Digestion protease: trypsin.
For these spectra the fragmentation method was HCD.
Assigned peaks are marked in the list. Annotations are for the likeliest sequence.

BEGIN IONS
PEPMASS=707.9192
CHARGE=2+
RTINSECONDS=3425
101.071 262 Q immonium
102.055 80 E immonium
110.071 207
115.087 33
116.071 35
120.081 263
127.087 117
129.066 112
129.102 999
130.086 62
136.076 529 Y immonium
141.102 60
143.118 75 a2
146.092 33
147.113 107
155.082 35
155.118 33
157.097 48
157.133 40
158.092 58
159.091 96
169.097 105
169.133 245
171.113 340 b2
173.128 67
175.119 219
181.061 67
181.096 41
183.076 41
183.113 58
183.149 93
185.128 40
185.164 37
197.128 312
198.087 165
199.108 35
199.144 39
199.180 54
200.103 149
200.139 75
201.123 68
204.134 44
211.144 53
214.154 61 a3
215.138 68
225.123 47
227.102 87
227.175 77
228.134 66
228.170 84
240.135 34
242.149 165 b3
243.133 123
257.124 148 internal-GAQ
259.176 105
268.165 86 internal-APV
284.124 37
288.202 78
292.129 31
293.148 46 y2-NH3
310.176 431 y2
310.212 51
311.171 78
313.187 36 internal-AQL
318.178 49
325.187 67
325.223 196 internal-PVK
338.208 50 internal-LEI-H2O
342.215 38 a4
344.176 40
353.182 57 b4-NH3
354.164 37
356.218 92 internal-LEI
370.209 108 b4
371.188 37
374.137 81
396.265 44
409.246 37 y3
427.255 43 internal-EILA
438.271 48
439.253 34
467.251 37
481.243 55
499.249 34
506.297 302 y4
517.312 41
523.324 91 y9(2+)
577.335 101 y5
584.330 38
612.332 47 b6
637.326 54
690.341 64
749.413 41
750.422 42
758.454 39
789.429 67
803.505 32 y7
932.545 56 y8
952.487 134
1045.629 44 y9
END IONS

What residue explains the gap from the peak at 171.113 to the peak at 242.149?
Delta = 71.036; match: alanine (A) (residue mass 71.037).

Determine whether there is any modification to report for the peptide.
No, there is none to report.

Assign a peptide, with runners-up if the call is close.
LGAQLEILAPVKY (99%)

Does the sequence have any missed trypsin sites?
No cut occurred after K12, so the count is 1.

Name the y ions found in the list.
y2, y3, y4, y5, y7, y8 and y9.

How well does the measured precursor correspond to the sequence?
m/z calculated: 707.9189. Resulting error: +0.5 ppm.